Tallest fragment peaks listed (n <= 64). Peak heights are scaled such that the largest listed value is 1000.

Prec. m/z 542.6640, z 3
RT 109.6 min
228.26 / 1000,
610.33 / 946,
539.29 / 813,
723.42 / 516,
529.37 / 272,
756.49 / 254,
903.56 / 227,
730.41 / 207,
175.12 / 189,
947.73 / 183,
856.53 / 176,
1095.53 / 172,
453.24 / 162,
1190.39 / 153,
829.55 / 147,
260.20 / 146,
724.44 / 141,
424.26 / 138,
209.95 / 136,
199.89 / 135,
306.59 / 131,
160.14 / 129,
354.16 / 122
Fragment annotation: 260.20 is y2, 424.26 is b4, 529.37 is y5, 539.29 is b5, 610.33 is b6, 723.42 is b7, 756.49 is y7, 903.56 is y8
Rank 1: RAPVDAIFNLAVVLK, 0.99
Modifications: none; Elemental formula: C76H128N20O19; Monoisotopic mass: 1624.9665 Da; Error: +2.3 ppm; Share of listed intensity explained: 51%; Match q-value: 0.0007; Residues whose order the peaks leave open: R1-V4, N9-L10, A11-V13, L14-K15

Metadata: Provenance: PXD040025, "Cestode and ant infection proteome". Organism: Temnothorax nylanderi. Digestion protease: trypsin. Precursors were fragmented using HCD; instrument: Q Exactive HF.